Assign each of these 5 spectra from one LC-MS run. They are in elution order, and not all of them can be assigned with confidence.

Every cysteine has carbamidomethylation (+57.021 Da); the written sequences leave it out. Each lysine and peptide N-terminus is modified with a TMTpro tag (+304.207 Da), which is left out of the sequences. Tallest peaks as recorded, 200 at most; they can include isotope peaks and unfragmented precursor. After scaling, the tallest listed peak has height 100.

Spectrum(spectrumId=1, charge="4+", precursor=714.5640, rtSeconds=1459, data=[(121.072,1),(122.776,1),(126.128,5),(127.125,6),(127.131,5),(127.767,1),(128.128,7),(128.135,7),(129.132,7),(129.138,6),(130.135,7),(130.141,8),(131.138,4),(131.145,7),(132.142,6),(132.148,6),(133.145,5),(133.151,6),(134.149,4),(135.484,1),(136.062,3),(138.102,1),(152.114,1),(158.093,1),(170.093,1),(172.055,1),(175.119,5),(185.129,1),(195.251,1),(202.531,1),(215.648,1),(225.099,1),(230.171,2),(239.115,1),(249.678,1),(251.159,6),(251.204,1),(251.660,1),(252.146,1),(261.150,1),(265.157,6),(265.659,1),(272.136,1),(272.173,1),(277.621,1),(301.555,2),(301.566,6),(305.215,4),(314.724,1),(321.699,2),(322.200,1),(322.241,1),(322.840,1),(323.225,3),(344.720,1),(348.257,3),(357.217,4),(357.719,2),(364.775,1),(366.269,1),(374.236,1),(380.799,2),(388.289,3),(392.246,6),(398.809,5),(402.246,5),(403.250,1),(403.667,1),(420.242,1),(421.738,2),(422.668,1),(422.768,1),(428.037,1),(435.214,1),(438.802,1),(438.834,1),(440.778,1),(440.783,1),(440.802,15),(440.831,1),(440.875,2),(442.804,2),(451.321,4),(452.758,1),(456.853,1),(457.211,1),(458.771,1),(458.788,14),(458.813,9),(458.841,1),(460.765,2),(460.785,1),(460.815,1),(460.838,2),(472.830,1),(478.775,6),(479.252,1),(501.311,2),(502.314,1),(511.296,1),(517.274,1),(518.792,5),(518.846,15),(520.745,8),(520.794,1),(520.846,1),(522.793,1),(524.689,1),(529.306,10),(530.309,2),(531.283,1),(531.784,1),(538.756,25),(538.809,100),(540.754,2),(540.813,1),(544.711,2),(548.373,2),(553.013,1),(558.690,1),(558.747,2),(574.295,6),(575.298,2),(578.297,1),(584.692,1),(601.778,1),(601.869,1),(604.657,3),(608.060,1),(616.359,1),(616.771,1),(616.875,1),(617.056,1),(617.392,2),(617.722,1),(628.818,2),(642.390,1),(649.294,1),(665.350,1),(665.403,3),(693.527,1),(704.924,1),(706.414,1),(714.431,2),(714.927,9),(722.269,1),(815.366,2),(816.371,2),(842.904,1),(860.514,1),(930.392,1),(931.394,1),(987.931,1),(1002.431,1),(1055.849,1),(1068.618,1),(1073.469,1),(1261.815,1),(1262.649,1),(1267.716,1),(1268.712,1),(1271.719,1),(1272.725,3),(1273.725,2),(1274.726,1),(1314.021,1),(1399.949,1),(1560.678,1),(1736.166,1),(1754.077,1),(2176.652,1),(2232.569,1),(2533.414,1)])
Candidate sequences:
#1 SHLAEDSQTHSADAADGS(ph)DGDLNR with an M+2 precursor 0.85
#2 SHLAEDSQTHS(ph)ADAADGSDGDLNR with an M+2 precursor 0.05
These differ only in where the modification sits.
Ions assigned for the leading candidate: 529.31 -> b2, 130.14 -> reporter, 128.14 -> reporter, 130.14 -> reporter, 129.13 -> reporter, 131.15 -> reporter, 128.13 -> reporter, 132.15 -> reporter, 133.15 -> reporter, 265.16 -> b2++, 574.30 -> y5, 132.14 -> reporter, 129.14 -> reporter, 127.13 -> reporter, 392.25 -> b1, 133.15 -> reporter, 175.12 -> y1, 127.13 -> reporter, 402.25 -> y3, 126.13 -> reporter, 134.15 -> reporter, 131.14 -> reporter, 305.22 -> tag ion, 357.22 -> b4++, 321.70 -> b3++, 815.37 -> y8-H3PO4, 575.30 -> y5 13C, 530.31 -> b2 13C, 421.74 -> b5++, 501.31 -> a2, 816.37 -> y8-H3PO4 13C, 357.72 -> b4++ 13C, 403.25 -> y3 13C, 930.39 -> y9-H3PO4, 272.14 -> y2-NH3, 722.27 -> y14++, 479.25 -> b6++, 265.66 -> b2++ 13C, 517.27 -> y4, 642.39 -> b3, 322.20 -> b3++ 13C, 158.09 -> y1-NH3, 502.31 -> a2 13C, 931.39 -> y9-H3PO4 13C, 511.30 -> b2-H2O

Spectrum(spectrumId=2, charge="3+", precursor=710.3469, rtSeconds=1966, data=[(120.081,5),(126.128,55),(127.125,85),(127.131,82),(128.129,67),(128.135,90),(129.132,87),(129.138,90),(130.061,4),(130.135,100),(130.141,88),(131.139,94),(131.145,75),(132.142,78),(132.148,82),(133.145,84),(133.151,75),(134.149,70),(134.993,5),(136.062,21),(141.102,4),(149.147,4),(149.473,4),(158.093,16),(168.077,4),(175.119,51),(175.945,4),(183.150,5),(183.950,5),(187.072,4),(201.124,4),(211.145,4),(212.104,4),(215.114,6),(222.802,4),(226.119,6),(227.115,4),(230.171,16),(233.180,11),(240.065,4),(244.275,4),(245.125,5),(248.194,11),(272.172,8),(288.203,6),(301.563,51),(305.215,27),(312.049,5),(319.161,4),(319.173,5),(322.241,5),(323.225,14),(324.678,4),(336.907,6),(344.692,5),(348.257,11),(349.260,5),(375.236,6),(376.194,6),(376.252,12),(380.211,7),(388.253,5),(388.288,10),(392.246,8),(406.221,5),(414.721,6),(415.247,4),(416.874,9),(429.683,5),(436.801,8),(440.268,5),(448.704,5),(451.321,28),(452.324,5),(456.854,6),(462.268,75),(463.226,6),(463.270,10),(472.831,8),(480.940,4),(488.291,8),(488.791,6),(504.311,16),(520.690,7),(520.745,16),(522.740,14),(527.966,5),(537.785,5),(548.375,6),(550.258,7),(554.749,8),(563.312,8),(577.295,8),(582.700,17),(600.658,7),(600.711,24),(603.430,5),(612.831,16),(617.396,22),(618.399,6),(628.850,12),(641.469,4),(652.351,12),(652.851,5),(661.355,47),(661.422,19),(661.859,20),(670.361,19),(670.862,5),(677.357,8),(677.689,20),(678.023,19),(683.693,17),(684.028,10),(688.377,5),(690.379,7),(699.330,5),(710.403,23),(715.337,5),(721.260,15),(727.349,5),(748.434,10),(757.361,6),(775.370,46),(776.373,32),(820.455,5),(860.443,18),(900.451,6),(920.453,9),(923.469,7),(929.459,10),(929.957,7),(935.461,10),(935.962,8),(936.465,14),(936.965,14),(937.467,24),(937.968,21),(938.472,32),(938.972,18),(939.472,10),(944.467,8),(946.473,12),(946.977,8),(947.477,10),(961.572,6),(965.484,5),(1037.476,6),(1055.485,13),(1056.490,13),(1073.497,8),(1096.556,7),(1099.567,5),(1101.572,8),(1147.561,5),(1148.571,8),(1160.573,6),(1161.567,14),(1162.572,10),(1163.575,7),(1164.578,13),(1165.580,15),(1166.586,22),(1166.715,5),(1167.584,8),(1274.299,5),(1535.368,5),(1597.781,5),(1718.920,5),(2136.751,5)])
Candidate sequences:
#1 AGALMARPNS(ph)PQSSGSGR with an M+1 precursor 0.95
Ions assigned: 130.14 -> reporter, 131.14 -> reporter, 129.14 -> reporter, 128.14 -> reporter, 130.14 -> reporter, 129.13 -> reporter, 127.13 -> reporter, 133.15 -> reporter, 127.13 -> reporter, 132.15 -> reporter, 132.14 -> reporter, 133.15 -> reporter, 131.15 -> reporter, 134.15 -> reporter, 128.13 -> reporter, 126.13 -> reporter, 175.12 -> y1, 775.37 -> y8, 776.37 -> y8 13C, 305.22 -> tag ion, 617.40 -> b4, 677.69 -> prec-H3PO4+++ 13C, 678.02 -> prec-H3PO4+++ 13C2, 504.31 -> b3, 158.09 -> y1-NH3, 1055.49 -> y11-H3PO4, 1056.49 -> y11-H3PO4 13C, 376.25 -> b1, 348.26 -> a1, 748.43 -> b5, 677.36 -> prec-H3PO4+++, 488.29 -> b7++, 550.26 -> y6, 463.23 -> y5, 215.11 -> y2-NH3, 376.19 -> y4, 618.40 -> b4 13C, 488.79 -> b7++ 13C, 757.36 -> y8-H2O, 319.17 -> y3, 349.26 -> a1 13C, 1597.78 -> y16-H3PO4

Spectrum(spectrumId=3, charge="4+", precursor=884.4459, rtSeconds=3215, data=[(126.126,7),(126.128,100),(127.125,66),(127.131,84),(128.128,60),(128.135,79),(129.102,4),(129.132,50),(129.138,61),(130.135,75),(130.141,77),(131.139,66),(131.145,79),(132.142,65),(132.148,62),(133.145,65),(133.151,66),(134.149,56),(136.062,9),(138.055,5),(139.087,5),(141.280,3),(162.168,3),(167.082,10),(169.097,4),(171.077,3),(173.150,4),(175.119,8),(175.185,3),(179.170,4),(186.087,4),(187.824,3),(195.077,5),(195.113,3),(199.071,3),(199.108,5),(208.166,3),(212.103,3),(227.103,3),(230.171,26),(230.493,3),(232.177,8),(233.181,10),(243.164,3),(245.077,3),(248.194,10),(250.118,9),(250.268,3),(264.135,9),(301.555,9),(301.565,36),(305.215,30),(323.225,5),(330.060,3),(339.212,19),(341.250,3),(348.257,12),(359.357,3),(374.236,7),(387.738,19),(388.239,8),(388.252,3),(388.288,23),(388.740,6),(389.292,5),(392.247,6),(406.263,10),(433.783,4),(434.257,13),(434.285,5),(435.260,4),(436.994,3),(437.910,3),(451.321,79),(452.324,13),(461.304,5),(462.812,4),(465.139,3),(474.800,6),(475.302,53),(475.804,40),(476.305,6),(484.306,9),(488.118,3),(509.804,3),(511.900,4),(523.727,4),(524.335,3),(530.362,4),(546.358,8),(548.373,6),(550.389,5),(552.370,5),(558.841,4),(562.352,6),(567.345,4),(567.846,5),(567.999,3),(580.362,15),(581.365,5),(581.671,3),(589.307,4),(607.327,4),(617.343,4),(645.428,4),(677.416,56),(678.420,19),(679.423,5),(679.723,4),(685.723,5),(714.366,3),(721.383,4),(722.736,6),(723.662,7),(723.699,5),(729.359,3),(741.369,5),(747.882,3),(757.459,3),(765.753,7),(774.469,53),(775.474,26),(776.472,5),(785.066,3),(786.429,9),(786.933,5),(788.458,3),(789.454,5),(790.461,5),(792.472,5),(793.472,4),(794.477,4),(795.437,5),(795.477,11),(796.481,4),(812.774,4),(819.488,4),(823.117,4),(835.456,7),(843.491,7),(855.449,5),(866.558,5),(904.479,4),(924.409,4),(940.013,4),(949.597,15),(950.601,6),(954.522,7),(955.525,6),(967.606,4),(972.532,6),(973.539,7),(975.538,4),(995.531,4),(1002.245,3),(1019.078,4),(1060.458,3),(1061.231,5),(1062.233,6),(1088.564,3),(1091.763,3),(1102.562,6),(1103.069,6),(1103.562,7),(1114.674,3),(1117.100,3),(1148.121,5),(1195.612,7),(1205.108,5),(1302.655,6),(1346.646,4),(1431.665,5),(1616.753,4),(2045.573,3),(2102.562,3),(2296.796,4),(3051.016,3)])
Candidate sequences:
#1 EKTPS(ph)PKEEDEEAES(ph)PPEK with an M+2 precursor 0.80
#2 EKT(ph)PSPKEEDEEAES(ph)PPEK with an M+2 precursor 0.10
#3 EKT(ph)PS(ph)PKEEDEEAESPPEK with an M+2 precursor 0.05
These differ only in where the modification sits.
Ions assigned for the leading candidate: 126.13 -> reporter, 127.13 -> reporter, 451.32 -> y1, 128.14 -> reporter, 131.15 -> reporter, 130.14 -> reporter, 130.14 -> reporter, 127.13 -> reporter, 131.14 -> reporter, 133.15 -> reporter, 132.14 -> reporter, 133.15 -> reporter, 132.15 -> reporter, 129.14 -> reporter, 128.13 -> reporter, 134.15 -> reporter, 677.42 -> y3, 774.47 -> y4, 475.30 -> b3-H2O++, 129.13 -> reporter, 475.80 -> b3-H2O++ 13C, 305.22 -> tag ion, 775.47 -> y4 13C, 678.42 -> y3 13C, 339.21 -> y3++, 387.74 -> y4++, 580.36 -> y2, 949.60 -> b3-H2O, 452.32 -> y1 13C, 434.26 -> b1, 406.26 -> a1, 484.31 -> b3++, 388.24 -> y4++ 13C, 843.49 -> y5-H3PO4, 973.54 -> y6-H3PO4 13C, 1103.56 -> y14-H3PO4++ 13C2, 126.13 -> reporter, 972.53 -> y6-H3PO4, 950.60 -> b3-H2O 13C, 562.35 -> y2-H2O, 476.31 -> b3-H2O++ 13C2, 1103.07 -> y14-H3PO4++ 13C, 388.74 -> y4++ 13C2, 1102.56 -> y14-H3PO4++, 776.47 -> y4 13C2, 199.11 -> int. TP, 434.29 -> b2++ 13C, 679.42 -> y3 13C2, 567.85 -> b5-H3PO4++ 13C, 581.37 -> y2 13C, 866.56 -> b2, 567.35 -> b5-H3PO4++, 530.36 -> int. PK, 435.26 -> b1 13C, 433.78 -> b2++, 967.61 -> b3, 607.33 -> b5-H2O++, 465.14 -> int. AES(ph)P, 245.08 -> int. ED, 227.10 -> int. PE, 195.11 -> int. PP

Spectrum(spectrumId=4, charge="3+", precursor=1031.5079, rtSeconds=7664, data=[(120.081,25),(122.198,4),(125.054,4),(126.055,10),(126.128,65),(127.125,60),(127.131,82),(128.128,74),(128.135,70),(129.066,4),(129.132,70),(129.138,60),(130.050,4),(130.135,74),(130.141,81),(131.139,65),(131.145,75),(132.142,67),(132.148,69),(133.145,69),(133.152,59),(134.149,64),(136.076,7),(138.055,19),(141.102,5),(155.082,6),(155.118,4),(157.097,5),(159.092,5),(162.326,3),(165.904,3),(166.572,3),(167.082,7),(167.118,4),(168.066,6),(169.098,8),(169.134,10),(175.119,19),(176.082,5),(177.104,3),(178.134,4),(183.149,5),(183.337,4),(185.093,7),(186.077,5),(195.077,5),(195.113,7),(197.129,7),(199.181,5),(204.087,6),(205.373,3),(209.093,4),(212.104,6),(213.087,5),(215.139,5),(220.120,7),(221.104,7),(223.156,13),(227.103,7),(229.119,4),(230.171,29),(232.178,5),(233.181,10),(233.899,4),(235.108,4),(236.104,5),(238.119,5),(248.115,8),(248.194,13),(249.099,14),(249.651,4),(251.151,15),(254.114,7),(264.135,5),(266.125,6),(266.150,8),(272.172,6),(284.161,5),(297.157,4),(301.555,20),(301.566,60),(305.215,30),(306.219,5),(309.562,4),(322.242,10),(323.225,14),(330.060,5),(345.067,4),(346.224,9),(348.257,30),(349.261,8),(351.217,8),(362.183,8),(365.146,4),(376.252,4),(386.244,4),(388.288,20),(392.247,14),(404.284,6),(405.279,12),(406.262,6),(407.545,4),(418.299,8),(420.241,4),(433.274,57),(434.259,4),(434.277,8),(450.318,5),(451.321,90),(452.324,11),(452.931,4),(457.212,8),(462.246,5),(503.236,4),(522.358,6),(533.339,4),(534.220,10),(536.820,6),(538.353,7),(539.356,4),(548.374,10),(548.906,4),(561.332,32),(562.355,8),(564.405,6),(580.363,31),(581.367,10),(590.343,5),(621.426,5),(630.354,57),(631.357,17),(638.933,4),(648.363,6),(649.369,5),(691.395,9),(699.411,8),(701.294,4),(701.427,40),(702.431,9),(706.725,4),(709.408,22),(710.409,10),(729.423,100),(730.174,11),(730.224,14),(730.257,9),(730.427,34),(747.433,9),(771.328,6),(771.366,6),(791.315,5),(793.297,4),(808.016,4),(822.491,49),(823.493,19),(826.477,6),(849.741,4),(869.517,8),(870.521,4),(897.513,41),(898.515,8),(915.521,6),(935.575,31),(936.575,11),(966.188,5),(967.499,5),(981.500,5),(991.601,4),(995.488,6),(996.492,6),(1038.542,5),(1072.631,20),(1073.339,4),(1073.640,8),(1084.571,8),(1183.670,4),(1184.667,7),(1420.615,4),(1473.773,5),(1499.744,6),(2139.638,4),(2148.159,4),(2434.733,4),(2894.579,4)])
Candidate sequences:
#1 QQS(ph)VPAPSSFDS(ph)PVQHLLEEK with an M+1 precursor 0.35
#2 QQS(ph)VPAPS(ph)SFDSPVQHLLEEK with an M+1 precursor 0.25
#3 QQS(ph)VPAPSS(ph)FDSPVQHLLEEK with an M+1 precursor 0.20
#4 QQSVPAPS(ph)SFDS(ph)PVQHLLEEK with an M+1 precursor 0.05
These differ only in where the modification sits.
Ions assigned for the leading candidate: 729.42 -> b4-H3PO4, 451.32 -> y1, 127.13 -> reporter, 130.14 -> reporter, 131.15 -> reporter, 128.13 -> reporter, 130.14 -> reporter, 129.13 -> reporter, 128.14 -> reporter, 133.15 -> reporter, 132.15 -> reporter, 132.14 -> reporter, 126.13 -> reporter, 131.14 -> reporter, 134.15 -> reporter, 129.14 -> reporter, 127.13 -> reporter, 133.15 -> reporter, 630.35 -> b3-H3PO4, 433.27 -> b1, 822.49 -> y4, 897.51 -> b6-H3PO4, 561.33 -> b2, 580.36 -> y2, 935.58 -> y5, 305.22 -> tag ion, 120.08 -> imm. F, 709.41 -> y3, 1072.63 -> y6, 823.49 -> y4 13C, 631.36 -> b3-H3PO4 13C, 251.15 -> int. HL, 223.16 -> int. HL-CO, 405.28 -> a1, 452.32 -> y1 13C, 936.58 -> y5 13C, 581.37 -> y2 13C, 534.22 -> int. PSSFD, 710.41 -> y3 13C, 169.13 -> int. VP-CO, 691.40 -> y3-H2O, 1073.64 -> y6 13C, 562.36 -> y2-H2O, 434.28 -> b1 13C, 898.52 -> b6-H3PO4 13C, 266.15 -> int. PAP, 169.10 -> int. PA, 167.08 -> int. PS-H2O, 197.13 -> int. VP, 185.09 -> int. PS, 1184.67 -> y7-NH3 13C, 996.49 -> b6 13C, 995.49 -> b6, 826.48 -> b5-H3PO4, 536.82 -> y6++, 266.13 -> int. QH, 306.22 -> tag ion 13C, 141.10 -> int. PA-CO, 157.10 -> int. PS-CO, 967.50 -> a6, 462.25 -> int. PVQH, 1183.67 -> y7-NH3, 533.34 -> a2, 235.11 -> int. SF

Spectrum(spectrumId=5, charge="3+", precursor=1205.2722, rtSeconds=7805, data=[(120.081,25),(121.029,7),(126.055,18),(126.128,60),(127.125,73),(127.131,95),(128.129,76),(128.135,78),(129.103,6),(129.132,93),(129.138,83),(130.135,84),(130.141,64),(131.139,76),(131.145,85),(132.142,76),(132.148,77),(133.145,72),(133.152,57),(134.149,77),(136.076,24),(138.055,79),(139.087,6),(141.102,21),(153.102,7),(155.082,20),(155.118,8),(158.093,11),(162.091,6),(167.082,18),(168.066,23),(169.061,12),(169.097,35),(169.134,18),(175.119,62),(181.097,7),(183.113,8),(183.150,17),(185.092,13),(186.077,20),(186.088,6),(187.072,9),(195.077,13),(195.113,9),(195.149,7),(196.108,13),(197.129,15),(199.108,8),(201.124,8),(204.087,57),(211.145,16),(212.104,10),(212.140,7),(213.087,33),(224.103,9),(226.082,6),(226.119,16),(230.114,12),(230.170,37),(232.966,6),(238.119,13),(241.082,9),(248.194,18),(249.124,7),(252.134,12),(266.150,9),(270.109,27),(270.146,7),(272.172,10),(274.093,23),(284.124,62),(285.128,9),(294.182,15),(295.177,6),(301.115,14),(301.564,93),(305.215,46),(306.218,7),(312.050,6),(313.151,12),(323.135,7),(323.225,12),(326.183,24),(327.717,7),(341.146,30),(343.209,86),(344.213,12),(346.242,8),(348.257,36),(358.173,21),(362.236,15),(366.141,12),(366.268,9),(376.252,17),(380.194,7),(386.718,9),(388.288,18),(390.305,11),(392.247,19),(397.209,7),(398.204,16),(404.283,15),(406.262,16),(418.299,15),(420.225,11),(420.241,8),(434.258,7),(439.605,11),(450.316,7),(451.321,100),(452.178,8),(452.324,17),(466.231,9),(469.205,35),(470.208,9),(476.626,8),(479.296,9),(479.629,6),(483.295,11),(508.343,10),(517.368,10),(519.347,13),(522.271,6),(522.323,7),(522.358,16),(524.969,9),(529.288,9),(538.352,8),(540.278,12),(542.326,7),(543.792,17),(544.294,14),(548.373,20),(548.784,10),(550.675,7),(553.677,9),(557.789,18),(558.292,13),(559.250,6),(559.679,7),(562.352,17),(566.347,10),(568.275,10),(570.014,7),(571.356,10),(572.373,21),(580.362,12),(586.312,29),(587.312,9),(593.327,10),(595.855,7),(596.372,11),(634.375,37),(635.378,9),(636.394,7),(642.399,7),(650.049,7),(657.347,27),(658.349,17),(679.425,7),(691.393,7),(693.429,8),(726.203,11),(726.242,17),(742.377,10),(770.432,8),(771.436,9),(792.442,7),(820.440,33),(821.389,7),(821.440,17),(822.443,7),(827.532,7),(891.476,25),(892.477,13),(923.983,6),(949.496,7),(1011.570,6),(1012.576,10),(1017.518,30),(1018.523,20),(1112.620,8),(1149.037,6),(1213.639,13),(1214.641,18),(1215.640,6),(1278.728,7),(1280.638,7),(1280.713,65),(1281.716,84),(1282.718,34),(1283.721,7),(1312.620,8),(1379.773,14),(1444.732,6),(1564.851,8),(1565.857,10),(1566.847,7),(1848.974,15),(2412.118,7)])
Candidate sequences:
#1 TLDGEAGS(ph)PVGPDALPADGQ(deam)VPATQLLAGWPAR with an M+1 precursor 0.75
#2 TLDGEAGS(ph)PVGPDALPADGQVPATQ(deam)LLAGWPAR with an M+1 precursor 0.15
Ions assigned for the leading candidate: 127.13 -> reporter, 129.13 -> reporter, 343.21 -> y3, 131.15 -> reporter, 130.14 -> reporter, 1281.72 -> y12 13C, 129.14 -> reporter, 128.14 -> reporter, 132.15 -> reporter, 134.15 -> reporter, 132.14 -> reporter, 128.13 -> reporter, 131.14 -> reporter, 127.13 -> reporter, 133.15 -> reporter, 1280.71 -> y12, 130.14 -> reporter, 175.12 -> y1, 284.12 -> int. PDA, 126.13 -> reporter, 133.15 -> reporter, 305.22 -> tag ion, 634.38 -> b3, 1282.72 -> y12 13C2, 820.44 -> b5, 1017.52 -> b8-H3PO4, 341.15 -> int. GPDA, 586.31 -> y5, 657.35 -> y6, 270.11 -> int. GPD, 891.48 -> b6, 326.18 -> y3-NH3, 1018.52 -> b8-H3PO4 13C, 1214.64 -> b10-H3PO4 13C, 658.35 -> y6 13C, 821.44 -> b5 13C, 406.26 -> b1, 398.20 -> int. PATQ, 1848.97 -> y18, 1379.77 -> y13, 1213.64 -> b10-H3PO4, 892.48 -> b6 13C, 519.35 -> b2, 252.13 -> int. PAT-H2O, 344.21 -> y3 13C, 158.09 -> y1-NH3, 1012.58 -> y9 13C, 1565.86 -> y15, 587.31 -> y5 13C, 529.29 -> y4, 466.23 -> int. PVGPD, 635.38 -> b3 13C, 771.44 -> y7 13C, 285.13 -> int. PDA 13C, 770.43 -> y7, 1112.62 -> y10, 270.15 -> int. PAT, 822.44 -> b5 13C2, 1283.72 -> y12 13C3, 397.21 -> int. PDAL, 792.44 -> a5, 1566.85 -> y15 13C, 2412.12 -> b22-H2O, 306.22 -> tag ion 13C, 691.39 -> b4, 1215.64 -> b10-H3PO4 13C2, 1011.57 -> y9

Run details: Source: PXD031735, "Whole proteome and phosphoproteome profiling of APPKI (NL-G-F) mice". Material from Mus musculus was analysed. The enzyme used for digestion was trypsin. The spectra come from Q Exactive HF, and fragmentation was by HCD.